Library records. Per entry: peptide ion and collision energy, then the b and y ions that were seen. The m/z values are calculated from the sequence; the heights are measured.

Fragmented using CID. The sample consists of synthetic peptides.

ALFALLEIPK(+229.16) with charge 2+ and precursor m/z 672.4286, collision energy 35
> 376.276 , 100 = y1
> 403.234 , 30 = b4
> 473.328 , 999 = y2
> 516.318 , 60 = b5
> 580.368 , 20 = y8^2
> 586.413 , 160 = y3
> 629.402 , 220 = b6
> 636.910 , 40 = y9^2
> 715.455 , 130 = y4
> 758.445 , 200 = b7
> 828.539 , 60 = y5
> 871.529 , 619 = b8
> 941.623 , 10 = y6
> 968.582 , 20 = b9

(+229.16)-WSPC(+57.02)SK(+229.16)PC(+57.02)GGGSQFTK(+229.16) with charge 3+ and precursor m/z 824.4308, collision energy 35
> 312.700 , 30 = y3^2
> 376.276 , 260 = y1
> 416.250 , 210 = b1
> 477.323 , 140 = y2
> 503.282 , 240 = b2
> 585.792 , 20 = y9^2
> 602.831 , 360 = b6^2
> 624.392 , 140 = y3
> 634.319 , 160 = y10^2
> 651.357 , 40 = b7^2
> 731.373 , 110 = b8^2
> 752.450 , 60 = y4
> 759.884 , 300 = b9^2
> 760.365 , 180 = b4
> 788.394 , 270 = b10^2
> 812.948 , 40 = y11^2
> 816.905 , 30 = b11^2
> 839.482 , 50 = y5
> 847.397 , 80 = b5
> 856.464 , 130 = y12^2
> 860.421 , 70 = b12^2
> 896.504 , 100 = y6
> 924.450 , 190 = b13^2
> 936.479 , 50 = y13^2
> 953.525 , 70 = y7
> 985.005 , 999 = y14^2
> 997.984 , 180 = b14^2
> 1010.547 , 160 = y8
> 1028.521 , 879 = y15^2
> 1048.508 , 120 = b15^2
> 1170.578 , 40 = y9
> 1204.655 , 130 = b6
> 1267.630 , 470 = y10

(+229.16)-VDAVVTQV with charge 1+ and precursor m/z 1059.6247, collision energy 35
> 329.239 , 40 = b1
> 444.266 , 440 = b2
> 515.303 , 330 = b3
> 614.371 , 859 = b4
> 713.440 , 999 = b5
> 731.393 , 10 = y7
> 814.487 , 420 = b6
> 942.546 , 679 = b7

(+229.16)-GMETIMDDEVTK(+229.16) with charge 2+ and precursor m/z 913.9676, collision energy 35
> 287.192 , 40 = b1
> 376.276 , 320 = y1
> 418.232 , 100 = b2
> 477.323 , 260 = y2
> 547.275 , 300 = b3
> 576.392 , 230 = y3
> 590.310 , 20 = y8^2
> 648.322 , 300 = b4
> 705.434 , 659 = y4
> 761.406 , 350 = b5
> 770.875 , 10 = y11^2
> 820.461 , 999 = y5
> 892.447 , 340 = b6
> 935.488 , 200 = y6
> 1007.474 , 699 = b7
> 1066.529 , 400 = y7
> 1122.501 , 659 = b8
> 1179.613 , 170 = y8
> 1251.543 , 230 = b9
> 1280.661 , 270 = y9
> 1350.612 , 170 = b10
> 1409.703 , 70 = y10
> 1451.660 , 140 = b11
> 1540.744 , 40 = y11

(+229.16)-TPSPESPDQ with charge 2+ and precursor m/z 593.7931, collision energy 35
> 262.103 , 40 = y2
> 331.218 , 70 = b1
> 359.156 , 719 = y3
> 428.271 , 10 = b2
> 446.188 , 330 = y4
> 515.303 , 340 = b3
> 575.231 , 50 = y5
> 612.355 , 220 = b4
> 672.284 , 220 = y6
> 741.398 , 350 = b5
> 828.430 , 999 = b6
> 856.368 , 50 = y8
> 925.483 , 10 = b7
> 1040.510 , 70 = b8

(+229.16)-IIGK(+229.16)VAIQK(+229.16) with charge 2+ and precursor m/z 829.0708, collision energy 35
> 343.254 , 420 = b1
> 376.276 , 609 = y1
> 456.338 , 360 = b2
> 485.347 , 100 = b5^2
> 504.334 , 609 = y2
> 513.360 , 110 = b3
> 520.865 , 120 = b6^2
> 572.895 , 80 = y6^2
> 577.407 , 120 = b7^2
> 601.405 , 320 = y7^2
> 617.418 , 539 = y3
> 641.437 , 380 = b8^2
> 657.947 , 989 = y8^2
> 688.456 , 999 = y4
> 787.524 , 639 = y5
> 870.618 , 639 = b4
> 969.686 , 769 = b5
> 1040.723 , 589 = b6
> 1144.782 , 120 = y6
> 1153.807 , 679 = b7
> 1201.803 , 829 = y7
> 1281.866 , 509 = b8
> 1314.887 , 859 = y8

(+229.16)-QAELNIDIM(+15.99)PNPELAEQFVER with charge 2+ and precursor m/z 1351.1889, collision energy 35
> 429.266 , 50 = b2
> 550.298 , 30 = y4
> 558.308 , 240 = b3
> 671.393 , 160 = b4
> 678.357 , 100 = y5
> 785.435 , 360 = b5
> 807.400 , 60 = y6
> 878.437 , 120 = y7
> 898.520 , 310 = b6
> 902.433 , 10 = y15^2
> 958.975 , 10 = y16^2
> 991.521 , 200 = y8
> 1013.547 , 999 = b7
> 1015.996 , 40 = y17^2
> 1072.538 , 10 = y18^2
> 1120.563 , 20 = y9
> 1126.631 , 470 = b8
> 1172.578 , 10 = y20^2
> 1217.616 , 320 = y10
> 1273.666 , 310 = b9
> 1331.659 , 30 = y11
> 1428.712 , 739 = y12
> 1484.762 , 80 = b11
> 1575.747 , 180 = y13
> 1581.814 , 10 = b12
> 1688.831 , 270 = y14
> 1710.857 , 40 = b13
> 1803.858 , 120 = y15
> 1823.941 , 30 = b14
> 1894.978 , 20 = b15
> 1916.942 , 30 = y16

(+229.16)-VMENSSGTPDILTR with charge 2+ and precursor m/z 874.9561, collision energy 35
> 276.167 , 20 = y2
> 329.239 , 240 = b1
> 389.251 , 60 = y3
> 460.279 , 170 = b2
> 502.335 , 999 = y4
> 589.322 , 250 = b3
> 617.362 , 20 = y5
> 645.320 , 10 = y12^2
> 703.365 , 170 = b4
> 714.414 , 200 = y6
> 790.397 , 120 = b5
> 815.462 , 50 = y7
> 877.429 , 40 = b6
> 934.450 , 100 = b7
> 959.516 , 120 = y9
> 1035.498 , 360 = b8
> 1046.548 , 130 = y10
> 1132.551 , 10 = b9
> 1160.591 , 230 = y11
> 1247.578 , 649 = b10
> 1289.633 , 110 = y12
> 1360.662 , 70 = b11
> 1420.674 , 320 = y13
> 1473.746 , 30 = b12
> 1574.793 , 60 = b13

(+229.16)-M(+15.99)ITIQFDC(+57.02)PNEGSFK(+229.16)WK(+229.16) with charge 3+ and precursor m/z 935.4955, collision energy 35
> 376.276 , 83 = y1
> 490.290 , 42 = b2
> 562.355 , 83 = y2
> 591.337 , 42 = b3
> 605.871 , 83 = y6^2
> 704.421 , 83 = b4
> 727.414 , 42 = y8^2
> 775.940 , 166 = y9^2
> 832.480 , 83 = b5
> 855.956 , 999 = y10^2
> 913.469 , 83 = y11^2
> 919.613 , 125 = y3
> 987.003 , 83 = y12^2
> 1051.032 , 125 = y13^2
> 1094.575 , 333 = b7
> 1107.575 , 83 = y14^2
> 1122.066 , 125 = b15^2
> 1214.640 , 166 = y16^2
> 1254.606 , 42 = b8

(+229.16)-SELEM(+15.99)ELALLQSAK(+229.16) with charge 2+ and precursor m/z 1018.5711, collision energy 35
> 317.202 , 40 = b1
> 376.276 , 330 = y1
> 446.245 , 330 = b2
> 447.313 , 230 = y2
> 534.345 , 509 = y3
> 559.329 , 220 = b3
> 662.403 , 559 = y4
> 688.371 , 549 = b4
> 775.488 , 999 = y5
> 835.407 , 100 = b5
> 888.572 , 639 = y6
> 959.609 , 649 = y7
> 964.449 , 310 = b6
> 1072.693 , 440 = y8
> 1077.534 , 350 = b7
> 1148.571 , 500 = b8
> 1201.735 , 220 = y9
> 1261.655 , 529 = b9
> 1348.771 , 150 = y10
> 1374.739 , 280 = b10
> 1477.813 , 100 = y11
> 1502.797 , 160 = b11
> 1589.829 , 70 = b12
> 1590.897 , 130 = y12
> 1660.866 , 30 = b13
> 1719.940 , 30 = y13

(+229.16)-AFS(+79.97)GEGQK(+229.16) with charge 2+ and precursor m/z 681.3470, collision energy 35
> 301.207 , 180 = b1
> 345.703 , 30 = y4^2
> 374.214 , 40 = y5^2
> 376.276 , 460 = y1
> 448.276 , 220 = b2
> 457.713 , 30 = y6^2
> 504.334 , 100 = y2
> 531.247 , 80 = y7^2
> 561.356 , 579 = y3
> 615.274 , 140 = b3
> 672.296 , 719 = b4
> 690.398 , 70 = y4
> 747.420 , 999 = y5
> 801.338 , 250 = b5
> 858.360 , 60 = b6
> 914.418 , 160 = y6
> 986.418 , 190 = b7
> 1061.487 , 40 = y7